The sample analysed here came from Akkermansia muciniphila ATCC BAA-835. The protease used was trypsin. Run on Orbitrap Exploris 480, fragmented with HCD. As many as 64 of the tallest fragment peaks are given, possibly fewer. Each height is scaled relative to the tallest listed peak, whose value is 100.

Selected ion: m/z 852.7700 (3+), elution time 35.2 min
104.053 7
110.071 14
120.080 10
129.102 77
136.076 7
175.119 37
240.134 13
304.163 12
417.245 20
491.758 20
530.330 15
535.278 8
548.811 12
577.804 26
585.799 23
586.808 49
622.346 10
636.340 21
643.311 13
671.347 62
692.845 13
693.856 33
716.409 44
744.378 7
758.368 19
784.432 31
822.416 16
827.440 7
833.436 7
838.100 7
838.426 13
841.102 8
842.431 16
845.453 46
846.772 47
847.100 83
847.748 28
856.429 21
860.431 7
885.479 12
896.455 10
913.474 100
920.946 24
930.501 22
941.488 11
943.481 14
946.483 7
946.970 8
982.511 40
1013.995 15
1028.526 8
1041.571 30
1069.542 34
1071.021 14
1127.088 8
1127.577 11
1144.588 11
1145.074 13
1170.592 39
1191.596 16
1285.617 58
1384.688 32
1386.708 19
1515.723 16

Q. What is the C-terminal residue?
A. Residue: arginine (R).

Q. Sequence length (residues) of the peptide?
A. 21 residues.

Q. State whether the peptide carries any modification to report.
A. Nope.

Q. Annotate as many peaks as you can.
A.
175.119,y1 +R
304.163,y2 +E
417.245,y3 +I
530.330,y4 +I
716.409,y5 +W
845.453,y6 +E
982.511,y7 +H
491.758,y7 2+
1069.542,y8 +S
535.278,y8 2+
1170.592,y9 +T
585.799,y9 2+
1285.617,y10 +D
643.311,y10 2+
1384.688,y11 +V
692.845,y11 2+
1515.723,y12 +M
758.368,y12 2+
822.416,y13 2+ +K
943.481,y15 2+ +LE
671.347,b6
784.432,b7 +L
913.474,b8 +E
1041.571,b9 +K
586.808,b10 2+ +M
636.340,b11 2+ +V
1386.708,b12 +D
693.856,b12 2+
744.378,b13 2+ +T
856.429,b15 2+ +SH
920.946,b16 2+ +E
1013.995,b17 2+ +W
1191.596,b20 2+ +IIE
827.440,y6-H2O
896.455,b8-NH3
577.804,b10-H2O 2+
885.479,a8
846.772,precursor-H2O 3+
847.100,precursor-NH3 3+
104.053,immonium M
110.071,immonium H

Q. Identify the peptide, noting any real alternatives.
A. RLTNADLEKMVDTSHEWIIER (confidence 99%)

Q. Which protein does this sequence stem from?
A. Beta-ketoacyl-[acyl-carrier-protein] synthase III (fabH, B2UPJ0), residues 27 to 47.

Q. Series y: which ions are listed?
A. y1, y2, y3, y4, y5, y6, y7, y8, y9, y10, y11, y12, y13 and y15.